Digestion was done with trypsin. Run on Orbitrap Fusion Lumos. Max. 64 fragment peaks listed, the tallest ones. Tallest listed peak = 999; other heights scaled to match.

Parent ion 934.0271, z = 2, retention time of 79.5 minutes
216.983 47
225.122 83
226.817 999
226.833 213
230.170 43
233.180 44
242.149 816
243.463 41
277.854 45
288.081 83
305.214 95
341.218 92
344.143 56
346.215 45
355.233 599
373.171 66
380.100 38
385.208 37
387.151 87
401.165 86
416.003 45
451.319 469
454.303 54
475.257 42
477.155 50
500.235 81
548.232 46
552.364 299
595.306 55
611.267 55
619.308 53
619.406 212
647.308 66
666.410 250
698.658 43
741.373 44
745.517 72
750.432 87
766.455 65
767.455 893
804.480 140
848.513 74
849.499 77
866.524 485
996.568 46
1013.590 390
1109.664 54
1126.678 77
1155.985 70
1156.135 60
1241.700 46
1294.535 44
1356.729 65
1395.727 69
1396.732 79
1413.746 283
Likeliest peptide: IQLVGDDLFVTNTK[TMTpro] (near certain)
Formula: C78[13C]7H140N18[15N]2O26; Theoretical neutral mass: 1866.0423 Da; Precursor mass error: -1.4 ppm; Bonds covered: 12 of 13; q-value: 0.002; Observed mass: 1866.040 Da
Fragment ions: {"y4": 767.455, "b2": 242.149, "b3": 355.233, "y5": 866.524, "y1": 451.319, "y6": 1013.590, "y2": 552.364, "y10": 1413.746, "y3": 666.410, "intact tag": 305.214, "int(QLV)": 341.218, "y4-NH3": 750.432, "int(VGDD)": 387.151, "int(GDDL)": 401.165, "b2-NH3": 225.122, "int(GDD)": 288.081, "y10-NH3": 1396.732, "y7": 1126.678, "y5-NH3": 849.499, "y5-H2O": 848.513, "y10-H2O": 1395.727, "y9": 1356.729, "int(DDL)": 344.143, "b4": 454.303, "y6-NH3": 996.568, "y8": 1241.700, "b7": 741.373, "int(DLFV)": 475.257, "int(LVGD)": 385.208}